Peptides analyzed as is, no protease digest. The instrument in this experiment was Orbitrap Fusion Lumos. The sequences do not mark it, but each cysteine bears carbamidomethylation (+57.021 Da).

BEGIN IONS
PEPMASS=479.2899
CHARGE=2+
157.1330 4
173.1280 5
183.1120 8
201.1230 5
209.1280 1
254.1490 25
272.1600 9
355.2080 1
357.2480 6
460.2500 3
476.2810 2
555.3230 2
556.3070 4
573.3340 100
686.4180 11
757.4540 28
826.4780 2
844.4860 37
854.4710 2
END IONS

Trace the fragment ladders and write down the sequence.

For the precursor at m/z 479.2899 in charge state 2+, the neutral mass is 956.565 Da.

With water plus a proton (19.018) as the starting point, the y ladder from the C-terminus reads:
y? 476.2810: +457.2632 = residues left unassigned
y? 573.3340: +97.0530 = P
y? 686.4180: +113.0840 = L/I
y? 757.4540: +71.0360 = A
y? 844.4860: +87.0320 = S
MH+ - last y ion: 113.09 = L/I

b series from the N-terminal end, starting value H+ (1.007):
b2 201.1230: +200.1157 = a gap, perhaps L/I + S, or T + V
b3 272.1600: +71.0370 = A
b? 826.4780: +554.3180 = residues left unassigned
Last b ion to MH+ minus water: 113.08 = L/I

From b 826.4780, y 476.2810 and the neutral mass: 344.18 = residues left unassigned

These singly charged ions give only part of the sequence: LSALP<344.18>L. Leu and Ile weigh the same, so both are written L.

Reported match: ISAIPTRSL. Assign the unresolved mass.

344.18 = TRS (calculated 344.181)
Peptide mass: 956.565 Da (calculated).

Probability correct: 0.99
Peak assignments: 173.13 = a_2; 183.11 = b_2-H2O; 201.12 = b_2; 254.15 = b_3-H2O; 272.16 = b_3; 355.21 = int(PTR); 476.28 = y_4; 555.32 = y_5-H2O; 556.31 = y_5-NH3; 573.33 = y_5; 686.42 = y_6; 757.45 = y_7; 826.48 = b_8; 844.49 = y_8